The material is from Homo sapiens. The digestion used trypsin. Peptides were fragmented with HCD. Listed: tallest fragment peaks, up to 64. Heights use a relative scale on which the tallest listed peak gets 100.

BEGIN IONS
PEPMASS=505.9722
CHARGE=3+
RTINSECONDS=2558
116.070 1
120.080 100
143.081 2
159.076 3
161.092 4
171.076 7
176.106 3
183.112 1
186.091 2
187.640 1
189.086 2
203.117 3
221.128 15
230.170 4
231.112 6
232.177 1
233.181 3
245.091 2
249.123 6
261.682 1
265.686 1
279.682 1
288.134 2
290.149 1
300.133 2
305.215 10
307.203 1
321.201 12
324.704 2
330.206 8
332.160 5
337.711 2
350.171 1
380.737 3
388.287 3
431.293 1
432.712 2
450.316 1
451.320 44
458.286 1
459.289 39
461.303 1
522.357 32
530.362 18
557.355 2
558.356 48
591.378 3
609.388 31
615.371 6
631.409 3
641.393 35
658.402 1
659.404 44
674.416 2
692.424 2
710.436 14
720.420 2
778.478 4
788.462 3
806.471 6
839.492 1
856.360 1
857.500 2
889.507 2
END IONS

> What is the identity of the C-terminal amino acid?
The residue is lysine (K).

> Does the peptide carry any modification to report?
Yes. What should be reported: a TMTpro tag on the N-terminus and a TMTpro tag on K9.

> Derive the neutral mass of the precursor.
The expression (m/z − 1.00728) × 3 evaluates to 1514.895 Da.

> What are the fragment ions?
451.32 = y1 +K[TMTpro], 522.36 = y2 +A, 261.68 = y2++, 609.39 = y3 +S, 710.44 = y4 +T, 857.50 = y5 +F, 459.29 = b2 +[TMTpro]-PG, 558.36 = b3 +V, 659.40 = b4 +T, 806.47 = b5 +F, 591.38 = y3-H2O, 692.42 = y4-H2O, 839.49 = y5-H2O, 641.39 = b4-H2O, 788.46 = b5-H2O, 889.51 = b6-H2O, 431.29 = a2, 530.36 = a3, 631.41 = a4, 778.48 = a5, 159.08 = SA internal, 161.09 = TS-CO internal, 171.08 = TS-H2O internal, 189.09 = TS internal, 221.13 = TF-CO internal, 231.11 = TF-H2O internal, 249.12 = TF internal, 332.16 = TFT-H2O internal, 350.17 = TFT internal, 120.08 = immonium F, 305.22 = tag ion

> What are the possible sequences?
[TMTpro]-PGVTFTSAK[TMTpro] 99%